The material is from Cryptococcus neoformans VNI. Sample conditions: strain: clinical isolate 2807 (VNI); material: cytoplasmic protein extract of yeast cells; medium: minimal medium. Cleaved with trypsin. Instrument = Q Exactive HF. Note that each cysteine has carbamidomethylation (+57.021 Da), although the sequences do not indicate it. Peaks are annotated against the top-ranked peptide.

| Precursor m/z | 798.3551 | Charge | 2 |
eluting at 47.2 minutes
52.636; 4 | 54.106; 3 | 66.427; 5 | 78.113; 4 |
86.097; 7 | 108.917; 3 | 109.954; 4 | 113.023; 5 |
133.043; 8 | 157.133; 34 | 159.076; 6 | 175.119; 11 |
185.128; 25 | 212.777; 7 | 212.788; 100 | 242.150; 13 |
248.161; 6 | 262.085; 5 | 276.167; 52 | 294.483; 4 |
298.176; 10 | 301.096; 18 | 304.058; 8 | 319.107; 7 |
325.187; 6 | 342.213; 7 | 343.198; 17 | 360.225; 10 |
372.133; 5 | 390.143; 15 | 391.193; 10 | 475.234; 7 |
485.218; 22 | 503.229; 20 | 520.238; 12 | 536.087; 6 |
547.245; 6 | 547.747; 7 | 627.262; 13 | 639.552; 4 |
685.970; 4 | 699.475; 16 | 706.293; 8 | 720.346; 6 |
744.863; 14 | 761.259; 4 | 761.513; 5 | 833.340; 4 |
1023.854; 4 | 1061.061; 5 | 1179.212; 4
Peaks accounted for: y1 +R 175.119 | y2 +T 276.167 | y3 +D 391.193 | y4 +E 520.238 | y6 +TV 720.346 | y9(2+) +PEM(ox) 547.245 | y10(2+) +C 627.262 | y12(2+) +GT 706.293 | b2 +AI 185.128 | b3 +G 242.150 | b4 +T 343.198 | b5 +C 503.229 | b4-18 325.187 | b5-18 485.218 | a2 157.133 | a5 475.234 | GT internal 159.076 | TC internal 262.085 | GTC-18 internal 301.096 | GTC internal 319.107 | immonium L/I 86.097 | immonium C(cam) 133.043 | y9(2+)+i 547.747
Plausible peptides:
#1 AIGTCPEM(ox)TVEDTR, 0.99
Calculated monoisotopic mass: 1594.6967 Da | Explained intensity: 54% | Bonds covered: 9 of 13 | From protein: succinate-semialdehyde dehydrogenase [NAD(P)(+)] (CNAG_01027, J9VTS1) | Measured neutral mass: 1594.696 Da